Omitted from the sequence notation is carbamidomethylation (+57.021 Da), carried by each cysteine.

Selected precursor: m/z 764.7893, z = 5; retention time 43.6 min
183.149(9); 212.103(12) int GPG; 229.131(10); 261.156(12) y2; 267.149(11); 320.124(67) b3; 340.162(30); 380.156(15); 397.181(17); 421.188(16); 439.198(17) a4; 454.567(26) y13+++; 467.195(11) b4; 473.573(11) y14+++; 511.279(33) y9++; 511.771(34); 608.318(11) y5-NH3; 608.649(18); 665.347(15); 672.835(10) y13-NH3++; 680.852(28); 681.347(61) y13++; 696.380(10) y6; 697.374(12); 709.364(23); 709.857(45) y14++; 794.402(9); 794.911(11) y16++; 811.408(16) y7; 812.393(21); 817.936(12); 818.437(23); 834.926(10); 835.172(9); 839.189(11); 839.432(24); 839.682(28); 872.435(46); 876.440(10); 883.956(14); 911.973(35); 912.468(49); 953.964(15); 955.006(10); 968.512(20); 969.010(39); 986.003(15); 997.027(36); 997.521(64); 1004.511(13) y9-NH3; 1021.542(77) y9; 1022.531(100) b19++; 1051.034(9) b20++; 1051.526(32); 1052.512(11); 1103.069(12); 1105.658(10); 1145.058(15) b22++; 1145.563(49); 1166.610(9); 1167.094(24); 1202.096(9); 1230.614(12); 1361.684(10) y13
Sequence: GDFFPPERPQQLPHGLGGIGMGLGPGGQ[+0.9840]PIDANHLNK
ID confidence: more likely than not, 80%

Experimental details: Biological source: Homo sapiens. Peptides were generated by digestion with trypsin. Fragmentation technique: HCD.